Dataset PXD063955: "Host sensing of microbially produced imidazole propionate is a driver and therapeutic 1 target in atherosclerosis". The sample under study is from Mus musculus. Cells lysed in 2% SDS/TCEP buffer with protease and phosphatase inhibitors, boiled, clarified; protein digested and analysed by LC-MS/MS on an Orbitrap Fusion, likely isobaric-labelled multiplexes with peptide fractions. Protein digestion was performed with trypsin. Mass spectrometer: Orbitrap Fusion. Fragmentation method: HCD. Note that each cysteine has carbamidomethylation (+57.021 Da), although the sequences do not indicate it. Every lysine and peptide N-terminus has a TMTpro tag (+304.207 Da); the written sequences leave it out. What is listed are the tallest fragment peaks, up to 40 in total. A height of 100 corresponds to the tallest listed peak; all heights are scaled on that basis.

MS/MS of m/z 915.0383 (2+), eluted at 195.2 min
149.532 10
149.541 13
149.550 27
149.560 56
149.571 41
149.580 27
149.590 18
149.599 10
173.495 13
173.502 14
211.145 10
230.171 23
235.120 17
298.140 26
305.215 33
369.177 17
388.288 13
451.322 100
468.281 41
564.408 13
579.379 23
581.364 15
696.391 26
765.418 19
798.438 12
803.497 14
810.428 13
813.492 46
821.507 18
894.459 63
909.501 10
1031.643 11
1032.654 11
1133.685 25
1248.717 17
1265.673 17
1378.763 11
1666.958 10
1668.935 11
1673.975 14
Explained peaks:
  305.215 whole tag
  451.322 y1
  468.281 b1
  564.408 y2
  581.364 b2
  696.391 b3
  803.497 y4-H2O
  810.428 b4
  821.507 y4
  909.501 b5
  1133.685 y7
  1248.717 y8
  1265.673 b8
  1378.763 b9
Top candidate: YLN(+0.98)NVVEQLK (confidence 0.99)
Theoretical neutral mass: 1828.0591 Da; Intensity explained: 39%; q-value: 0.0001; Source protein: Mitotic spindle assembly checkpoint protein MAD2A (Mad2l1, Q9Z1B5); Order taken from the database: E7-Q8